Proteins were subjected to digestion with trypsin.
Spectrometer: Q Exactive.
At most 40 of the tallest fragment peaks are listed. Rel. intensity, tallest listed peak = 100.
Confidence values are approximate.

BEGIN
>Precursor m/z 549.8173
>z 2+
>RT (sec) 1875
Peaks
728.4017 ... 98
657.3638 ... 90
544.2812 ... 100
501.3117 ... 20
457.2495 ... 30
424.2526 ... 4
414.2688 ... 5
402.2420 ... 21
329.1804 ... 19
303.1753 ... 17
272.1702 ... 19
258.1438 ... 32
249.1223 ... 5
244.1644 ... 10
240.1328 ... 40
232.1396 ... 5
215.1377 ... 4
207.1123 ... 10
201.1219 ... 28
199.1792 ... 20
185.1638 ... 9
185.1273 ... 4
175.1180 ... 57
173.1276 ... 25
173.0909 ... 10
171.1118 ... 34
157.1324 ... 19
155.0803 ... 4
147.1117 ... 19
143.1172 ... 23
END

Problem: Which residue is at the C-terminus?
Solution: R (arginine).

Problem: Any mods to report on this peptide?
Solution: No.

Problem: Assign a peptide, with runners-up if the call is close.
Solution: LGSLAISPQGR (confidence 0.99)

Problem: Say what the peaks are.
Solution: a2 = 143.1172 | LA-CO internal = 157.1324 | b2 = 171.1118 | SL-CO internal = 173.1276 | y1 = 175.1180 | LA internal = 185.1273 | SL internal = 201.1219 | y2 = 232.1396 | b3-H2O = 240.1328 | b3 = 258.1438 | GSLA internal = 329.1804 | b5-H2O = 424.2526 | y4 = 457.2495 | y5 = 544.2812 | y6 = 657.3638 | y7 = 728.4017

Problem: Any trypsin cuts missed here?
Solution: The peptide contains none.

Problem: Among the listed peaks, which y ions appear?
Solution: y1, y2, y4, y5, y6 and y7.

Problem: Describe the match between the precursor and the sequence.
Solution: Referenced to the computed m/z of 549.8169, the error is +0.7 ppm.

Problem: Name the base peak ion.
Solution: Ion y5 is the peak at m/z 544.2812: the last 5 residues (SPQGR), charge 1+.